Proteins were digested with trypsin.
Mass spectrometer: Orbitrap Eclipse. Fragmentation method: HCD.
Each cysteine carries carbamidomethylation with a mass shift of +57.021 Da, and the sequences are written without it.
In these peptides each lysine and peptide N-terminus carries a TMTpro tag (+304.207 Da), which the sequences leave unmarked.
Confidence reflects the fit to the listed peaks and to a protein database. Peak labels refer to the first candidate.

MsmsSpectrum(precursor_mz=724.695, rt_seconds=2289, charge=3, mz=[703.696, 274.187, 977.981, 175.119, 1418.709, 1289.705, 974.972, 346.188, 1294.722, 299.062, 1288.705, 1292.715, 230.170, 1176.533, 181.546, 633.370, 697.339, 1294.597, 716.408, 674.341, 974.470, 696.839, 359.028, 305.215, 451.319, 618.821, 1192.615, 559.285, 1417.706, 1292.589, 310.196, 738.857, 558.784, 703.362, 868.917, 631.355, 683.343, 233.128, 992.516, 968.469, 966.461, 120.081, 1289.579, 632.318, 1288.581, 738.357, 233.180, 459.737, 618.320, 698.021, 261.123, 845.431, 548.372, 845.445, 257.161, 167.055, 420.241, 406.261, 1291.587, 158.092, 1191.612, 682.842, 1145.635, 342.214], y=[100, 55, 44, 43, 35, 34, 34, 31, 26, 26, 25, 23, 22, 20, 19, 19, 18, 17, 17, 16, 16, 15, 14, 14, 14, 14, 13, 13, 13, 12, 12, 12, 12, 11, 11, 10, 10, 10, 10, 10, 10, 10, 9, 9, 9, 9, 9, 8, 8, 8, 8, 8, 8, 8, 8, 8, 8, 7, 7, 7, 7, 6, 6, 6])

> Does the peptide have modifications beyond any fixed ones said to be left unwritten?
Yes. The peptide carries the following: oxidation on M10.

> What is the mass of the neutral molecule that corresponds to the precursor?
Taking the proton mass 1.00728 off the m/z and then multiplying by 3 gives 2171.063 Da.

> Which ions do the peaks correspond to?
  175.119 y1 +R
  274.187 y2 +V
  633.370 y5 +PYV
  420.241 b1 +D
  346.188 b3^2 +RD
  558.784 b7^2
  632.318 b8^2 +F
  696.839 b9^2 +E
  158.092 y1-17
  257.161 y2-17
  716.408 y6-64
  845.445 y7-64
  992.516 y8-64
  1191.612 y10-64
  1417.706 y12-64
  674.341 b3-17
  703.362 precursor-64^3
  120.081 imm F
  305.215 intact tag
  559.285 b7^2+i
  697.339 b9^2+i

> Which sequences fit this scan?
DRDPEAQFEM(+15.99)PYVVR (99%)

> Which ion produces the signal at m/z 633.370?
The identity of the m/z 633.370 peak is y5: the last 5 residues (PYVVR), charge 1+.